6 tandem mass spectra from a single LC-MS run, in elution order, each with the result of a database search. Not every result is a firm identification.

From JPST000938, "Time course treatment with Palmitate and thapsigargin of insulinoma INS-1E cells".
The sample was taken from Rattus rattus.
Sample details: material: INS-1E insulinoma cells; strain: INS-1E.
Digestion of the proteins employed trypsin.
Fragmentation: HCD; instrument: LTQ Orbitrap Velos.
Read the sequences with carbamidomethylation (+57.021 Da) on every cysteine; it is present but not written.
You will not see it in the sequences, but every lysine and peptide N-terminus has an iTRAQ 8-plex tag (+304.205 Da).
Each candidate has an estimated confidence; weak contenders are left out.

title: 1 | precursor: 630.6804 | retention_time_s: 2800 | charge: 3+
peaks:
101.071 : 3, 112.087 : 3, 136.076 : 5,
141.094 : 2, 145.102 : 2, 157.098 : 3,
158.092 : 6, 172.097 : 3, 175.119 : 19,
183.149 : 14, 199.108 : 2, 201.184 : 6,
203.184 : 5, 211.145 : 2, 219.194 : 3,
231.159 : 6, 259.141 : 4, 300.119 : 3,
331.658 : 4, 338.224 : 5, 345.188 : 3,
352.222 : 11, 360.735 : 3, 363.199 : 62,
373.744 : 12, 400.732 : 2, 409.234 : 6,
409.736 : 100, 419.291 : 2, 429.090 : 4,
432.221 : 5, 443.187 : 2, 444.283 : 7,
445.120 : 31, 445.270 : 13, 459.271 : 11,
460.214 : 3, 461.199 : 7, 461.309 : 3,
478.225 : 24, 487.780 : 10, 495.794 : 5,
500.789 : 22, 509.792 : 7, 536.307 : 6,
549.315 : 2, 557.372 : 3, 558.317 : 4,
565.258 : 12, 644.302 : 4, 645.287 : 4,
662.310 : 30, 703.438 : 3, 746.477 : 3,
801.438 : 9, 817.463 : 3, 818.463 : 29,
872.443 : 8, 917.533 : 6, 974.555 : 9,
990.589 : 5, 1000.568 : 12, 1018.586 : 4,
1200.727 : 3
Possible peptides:
- RIEDVTPIPSDSTR | firm
Modified residues: only the fixed ones
Elemental formula: C73[13C]7H136N23[15N]O28
Calculated mass: 1889.0161 Da
Error: +1.7 ppm
Share of listed intensity explained: 74%
Cleavage: one end was not made by the enzyme
Peaks accounted for: 112.087 -> imm. R-NH3, 158.092 -> y1-NH3+, 175.119 -> y1+, 183.149 -> int. PI-CO, 199.108 -> int. TP, 211.145 -> int. PI, 231.159 -> b1++, 259.141 -> y2-NH3+, 300.119 -> int. PSD, 331.658 -> y6++, 345.188 -> y3-H2O+, 352.222 -> b3++, 363.199 -> y3+, 400.732 -> b4-H2O++, 409.736 -> b4++, 459.271 -> b5++, 460.214 -> y4-H2O+, 461.199 -> y4-NH3+, 461.309 -> b1+, 478.225 -> y4+, 500.789 -> b6-H2O++, 509.792 -> b6++, 549.315 -> b7-H2O++, 557.372 -> b2-NH3+, 558.317 -> b7++, 565.258 -> y5+, 644.302 -> y6-H2O+, 645.287 -> y6-NH3+, 662.310 -> y6+, 703.438 -> b3+, 801.438 -> b4-NH3+, 818.463 -> b4+, 872.443 -> y8+, 917.533 -> b5+, 990.589 -> a6+, 1000.568 -> b6-H2O+, 1018.586 -> b6+

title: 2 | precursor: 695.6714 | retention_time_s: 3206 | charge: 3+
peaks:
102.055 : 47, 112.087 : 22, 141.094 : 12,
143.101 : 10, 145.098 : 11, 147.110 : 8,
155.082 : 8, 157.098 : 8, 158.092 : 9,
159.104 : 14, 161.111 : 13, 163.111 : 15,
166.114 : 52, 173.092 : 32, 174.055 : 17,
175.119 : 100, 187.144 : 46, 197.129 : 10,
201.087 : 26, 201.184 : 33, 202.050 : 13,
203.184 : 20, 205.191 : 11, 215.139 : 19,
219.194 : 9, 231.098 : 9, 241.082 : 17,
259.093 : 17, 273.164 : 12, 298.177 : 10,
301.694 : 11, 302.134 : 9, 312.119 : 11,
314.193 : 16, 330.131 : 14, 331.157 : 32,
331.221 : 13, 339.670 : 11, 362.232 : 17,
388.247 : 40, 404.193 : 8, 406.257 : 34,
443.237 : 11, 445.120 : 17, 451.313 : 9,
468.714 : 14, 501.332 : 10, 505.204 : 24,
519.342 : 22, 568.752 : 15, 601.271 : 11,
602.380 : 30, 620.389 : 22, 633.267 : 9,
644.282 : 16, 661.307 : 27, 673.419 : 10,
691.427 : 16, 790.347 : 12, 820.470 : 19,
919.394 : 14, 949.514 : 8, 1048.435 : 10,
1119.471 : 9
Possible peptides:
- TLTAEEAEEEW[Dioxidation]ERR | good
Modified residues: dioxidation on W11
Elemental formula: C80[13C]7H137N24[15N]O34
Calculated mass: 2083.9965 Da
Error: -2.0 ppm
Share of listed intensity explained: 70%
Peaks accounted for: 102.055 -> imm. E, 112.087 -> imm. R-NH3, 145.098 -> int. TA-CO, 155.082 -> int. TA-H2O, 158.092 -> y1-NH3+, 166.114 -> y2++, 173.092 -> int. TA, 175.119 -> y1+, 187.144 -> int. LT-CO, 197.129 -> int. LT-H2O, 201.087 -> int. AE, 215.139 -> int. LT, 231.098 -> int. EE-CO, 241.082 -> int. EE-H2O, 259.093 -> int. EE, 302.134 -> int. TAE, 312.119 -> int. AEE-H2O, 314.193 -> y2-NH3+, 330.131 -> int. AEE, 331.157 -> y4-NH3++, 331.221 -> y2+, 339.670 -> y4++, 404.193 -> y5++, 406.257 -> b1+, 443.237 -> y3-NH3+, 468.714 -> y6++, 501.332 -> b2-H2O+, 519.342 -> b2+, 568.752 -> y8++, 602.380 -> b3-H2O+, 620.389 -> b3+, 633.267 -> y9++, 661.307 -> y4-NH3+, 673.419 -> b4-H2O+, 691.427 -> b4+, 790.347 -> y5-NH3+, 820.470 -> b5+, 919.394 -> y6-NH3+, 949.514 -> b6+, 1048.435 -> y7-NH3+, 1119.471 -> y8-NH3+

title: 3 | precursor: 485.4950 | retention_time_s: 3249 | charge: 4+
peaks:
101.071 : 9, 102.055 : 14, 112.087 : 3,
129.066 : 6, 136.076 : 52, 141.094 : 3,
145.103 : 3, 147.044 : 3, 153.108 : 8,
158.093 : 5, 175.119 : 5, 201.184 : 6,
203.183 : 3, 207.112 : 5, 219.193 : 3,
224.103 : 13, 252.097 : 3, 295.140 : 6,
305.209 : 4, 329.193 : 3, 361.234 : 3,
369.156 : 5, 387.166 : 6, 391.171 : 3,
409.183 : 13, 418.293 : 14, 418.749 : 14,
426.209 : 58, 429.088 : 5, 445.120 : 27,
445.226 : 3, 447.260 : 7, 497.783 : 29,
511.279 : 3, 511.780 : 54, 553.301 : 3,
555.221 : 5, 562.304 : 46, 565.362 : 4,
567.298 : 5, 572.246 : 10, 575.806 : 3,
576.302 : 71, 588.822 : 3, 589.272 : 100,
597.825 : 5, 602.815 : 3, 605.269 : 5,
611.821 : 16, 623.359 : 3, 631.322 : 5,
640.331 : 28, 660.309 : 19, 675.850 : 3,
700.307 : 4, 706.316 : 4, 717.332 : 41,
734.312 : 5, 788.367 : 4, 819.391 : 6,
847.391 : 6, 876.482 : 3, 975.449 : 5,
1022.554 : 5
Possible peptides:
- IFRDGEEAGAYD[Dehydrated]GPR | good
Modified residues: dehydration on D12
Elemental formula: C78[13C]7H127N24[15N]O27
Calculated mass: 1937.9538 Da
Error: -1.5 ppm
Share of listed intensity explained: 72%
Peaks accounted for: 101.071 -> int. AG-CO, 102.055 -> imm. E, 112.087 -> imm. R-NH3, 129.066 -> int. AG, 136.076 -> imm. Y, 158.093 -> y1-NH3+, 175.119 -> y1+, 252.097 -> int. D[Dehydrated]GP, 295.140 -> y5++, 305.209 -> intact tag, 329.193 -> y3+, 361.234 -> b3++, 409.183 -> y4-NH3+, 418.293 -> b1+, 418.749 -> b4++, 426.209 -> y4+, 447.260 -> b5++, 511.780 -> b6++, 565.362 -> b2+, 567.298 -> b7-H2O++, 572.246 -> y5-NH3+, 576.302 -> b7++, 589.272 -> y5+, 602.815 -> b8-H2O++, 611.821 -> b8++, 631.322 -> b9-H2O++, 640.331 -> b9++, 660.309 -> y6+, 675.850 -> b10++, 700.307 -> y7-NH3+, 717.332 -> y7+, 788.367 -> y8+, 876.482 -> b5-NH3+, 1022.554 -> b6+

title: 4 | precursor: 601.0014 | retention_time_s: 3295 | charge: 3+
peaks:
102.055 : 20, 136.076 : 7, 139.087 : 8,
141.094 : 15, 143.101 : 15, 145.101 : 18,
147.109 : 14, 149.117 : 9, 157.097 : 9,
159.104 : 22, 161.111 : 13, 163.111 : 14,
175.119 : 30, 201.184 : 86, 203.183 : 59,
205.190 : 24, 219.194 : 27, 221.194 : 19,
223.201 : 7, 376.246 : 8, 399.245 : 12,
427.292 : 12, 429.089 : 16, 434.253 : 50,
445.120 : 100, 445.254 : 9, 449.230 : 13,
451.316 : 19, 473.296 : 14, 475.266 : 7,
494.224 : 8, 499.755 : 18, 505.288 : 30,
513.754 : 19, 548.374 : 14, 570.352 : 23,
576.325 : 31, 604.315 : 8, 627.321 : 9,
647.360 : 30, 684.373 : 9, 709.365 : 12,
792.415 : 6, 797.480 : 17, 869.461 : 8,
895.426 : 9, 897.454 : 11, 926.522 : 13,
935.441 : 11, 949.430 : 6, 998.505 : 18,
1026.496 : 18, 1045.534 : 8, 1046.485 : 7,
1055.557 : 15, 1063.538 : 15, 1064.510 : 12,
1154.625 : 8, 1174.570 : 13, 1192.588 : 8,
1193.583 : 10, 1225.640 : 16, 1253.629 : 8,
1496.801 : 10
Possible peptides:
- EAAAVEELNPK and a sodium ion in place of a proton (+21.982 Da), position not fixed by the fragments | good
Peaks accounted for: 102.055 -> imm. E, 434.253 -> b1+, 451.316 -> y1+, 505.288 -> b2+, 576.325 -> b3+, 647.360 -> b4+, 684.373 -> y10++, 869.461 -> a6+, 897.454 -> b6+, 998.505 -> a7+, 1026.496 -> b7+, 1055.557 -> y6+, 1154.625 -> y7+, 1225.640 -> a9+, 1253.629 -> b9+

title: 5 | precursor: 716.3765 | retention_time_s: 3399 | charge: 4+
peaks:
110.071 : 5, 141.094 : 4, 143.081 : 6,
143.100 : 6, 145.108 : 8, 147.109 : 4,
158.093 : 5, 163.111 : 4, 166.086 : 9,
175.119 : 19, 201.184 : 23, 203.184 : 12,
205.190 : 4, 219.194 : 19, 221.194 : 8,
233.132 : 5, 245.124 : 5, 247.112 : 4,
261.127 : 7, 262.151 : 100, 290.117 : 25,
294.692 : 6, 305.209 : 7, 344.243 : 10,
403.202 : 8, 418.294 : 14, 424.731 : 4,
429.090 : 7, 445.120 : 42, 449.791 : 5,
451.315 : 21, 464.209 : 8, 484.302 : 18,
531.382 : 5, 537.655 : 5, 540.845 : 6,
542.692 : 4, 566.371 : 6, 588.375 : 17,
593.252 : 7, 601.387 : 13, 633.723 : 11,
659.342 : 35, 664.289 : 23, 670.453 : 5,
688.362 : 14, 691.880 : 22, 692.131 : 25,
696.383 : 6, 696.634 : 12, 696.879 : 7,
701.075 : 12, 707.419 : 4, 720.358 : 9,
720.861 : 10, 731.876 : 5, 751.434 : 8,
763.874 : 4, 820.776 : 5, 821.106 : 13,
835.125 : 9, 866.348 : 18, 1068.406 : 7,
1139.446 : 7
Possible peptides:
- LLRPNS[Phospho]LKLASDSDAESDSR | firm
Modified residues: phosphorylation on S6
Elemental formula: C103[13C]14H201N34[15N]2O44P
Calculated mass: 2861.4745 Da
Error: +0.8 ppm
Share of listed intensity explained: 42%
Peaks accounted for: 158.093 -> y1-NH3+, 175.119 -> y1+, 245.124 -> y2-NH3+, 262.151 -> y2+, 305.209 -> intact tag, 344.243 -> b3++, 418.294 -> b1+, 449.791 -> b5++, 464.209 -> y4+, 484.302 -> b6-H3PO4++, 531.382 -> b2+, 537.655 -> b8+++, 540.845 -> b7-H3PO4++, 593.252 -> y5+, 664.289 -> y6+, 670.453 -> b3-NH3+, 691.880 -> precursor-H3PO4++++, 692.131 -> precursor-H3PO4++++ isotope, 866.348 -> y8+, 1068.406 -> y10+, 1139.446 -> y11+

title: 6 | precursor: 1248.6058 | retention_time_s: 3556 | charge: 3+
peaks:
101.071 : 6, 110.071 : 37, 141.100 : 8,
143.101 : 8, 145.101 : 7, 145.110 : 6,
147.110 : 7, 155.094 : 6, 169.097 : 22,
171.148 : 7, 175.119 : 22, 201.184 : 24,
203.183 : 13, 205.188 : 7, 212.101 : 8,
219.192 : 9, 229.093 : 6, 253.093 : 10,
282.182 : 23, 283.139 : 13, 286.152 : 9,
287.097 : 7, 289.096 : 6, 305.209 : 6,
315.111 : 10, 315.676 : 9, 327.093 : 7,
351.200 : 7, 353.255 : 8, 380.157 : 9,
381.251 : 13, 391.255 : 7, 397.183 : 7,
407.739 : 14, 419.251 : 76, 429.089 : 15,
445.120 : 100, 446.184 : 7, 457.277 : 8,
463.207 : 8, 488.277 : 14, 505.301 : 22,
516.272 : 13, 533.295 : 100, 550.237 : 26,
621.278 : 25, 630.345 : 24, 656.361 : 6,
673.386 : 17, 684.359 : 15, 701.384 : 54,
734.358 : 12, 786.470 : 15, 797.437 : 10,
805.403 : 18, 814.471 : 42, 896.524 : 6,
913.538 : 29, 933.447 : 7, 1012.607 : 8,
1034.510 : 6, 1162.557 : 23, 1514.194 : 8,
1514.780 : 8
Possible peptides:
- NNPAIVVVGNN[Deamidated]GQINYDHQNDGATQALASCQR | tentative
- NNPAIVVVGN[Deamidated]NGQINYDHQNDGATQALASCQR | speculative
- NNPAIVVVGNNGQIN[Deamidated]YDHQNDGATQALASCQR | speculative
- NNPAIVVVGNNGQINYDHQN[Deamidated]DGATQALASCQR | speculative
Peaks accounted for for the leading candidate: 101.071 -> imm. Q, 110.071 -> imm. H, 141.100 -> int. PA-CO, 169.097 -> int. PA, 175.119 -> y1+, 212.101 -> int. NP, 253.093 -> int. DH, 282.182 -> int. PAI, 283.139 -> int. NPA, 286.152 -> y2-NH3+, 287.097 -> int. GNN[Deamidated], 289.096 -> int. CQ, 305.209 -> intact tag, 381.251 -> int. PAIV, 391.255 -> a1+, 419.251 -> b1+, 446.184 -> y3-NH3+, 463.207 -> y3+, 505.301 -> a2+, 516.272 -> b2-NH3+, 533.295 -> b2+, 550.237 -> y4+, 621.278 -> y5+, 630.345 -> b3+, 673.386 -> a4+, 684.359 -> b4-NH3+, 701.384 -> b4+, 734.358 -> y6+, 786.470 -> a5+, 797.437 -> b5-NH3+, 805.403 -> y7+, 814.471 -> b5+, 913.538 -> b6+, 933.447 -> y8+, 1012.607 -> b7+, 1034.510 -> y9+, 1162.557 -> y11+